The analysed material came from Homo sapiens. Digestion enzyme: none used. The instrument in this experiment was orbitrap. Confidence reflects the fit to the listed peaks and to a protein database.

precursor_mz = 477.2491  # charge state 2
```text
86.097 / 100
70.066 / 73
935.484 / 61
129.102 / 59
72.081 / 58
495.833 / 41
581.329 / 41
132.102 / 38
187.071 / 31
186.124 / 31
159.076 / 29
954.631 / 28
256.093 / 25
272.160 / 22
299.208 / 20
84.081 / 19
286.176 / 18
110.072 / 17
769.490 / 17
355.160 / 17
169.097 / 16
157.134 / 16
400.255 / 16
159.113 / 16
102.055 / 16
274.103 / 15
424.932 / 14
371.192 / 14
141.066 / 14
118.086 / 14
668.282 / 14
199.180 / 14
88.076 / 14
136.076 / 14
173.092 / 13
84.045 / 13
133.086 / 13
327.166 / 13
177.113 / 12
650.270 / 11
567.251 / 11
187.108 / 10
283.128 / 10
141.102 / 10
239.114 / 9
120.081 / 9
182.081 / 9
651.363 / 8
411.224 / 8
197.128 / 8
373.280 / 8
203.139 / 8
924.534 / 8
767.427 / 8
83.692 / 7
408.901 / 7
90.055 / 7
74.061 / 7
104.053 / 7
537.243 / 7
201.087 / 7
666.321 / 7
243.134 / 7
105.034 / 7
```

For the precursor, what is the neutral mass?
Neutral mass: 952.484 Da; formula: (m/z − 1.00728) × 2.

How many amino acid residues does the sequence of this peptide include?
Residue count: 9.

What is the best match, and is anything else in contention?
* GESVIGKTY (99%)

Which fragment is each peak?
y1 182.081
y2 283.128
y3 411.224
y5 581.329
y7 767.427
b2 187.071
b3 274.103
b3-H2O 256.093
b4-H2O 355.160
a2 159.076
internal-IGK 299.208
internal-IGKT 400.255
imm. V 72.081
imm. T 74.061
imm. E-H2O 84.045
imm. K-NH3 84.081
imm. L/I 86.097
imm. E 102.055
imm. Y 136.076

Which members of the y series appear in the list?
y1, y2, y3, y5 and y7.

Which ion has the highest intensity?
That peak, m/z 86.097, is imm. L/I: the immonium ion of leucine or isoleucine.

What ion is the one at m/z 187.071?
The ion b2 accounts for m/z 187.071: the first 2 residues (GE), charge 1+.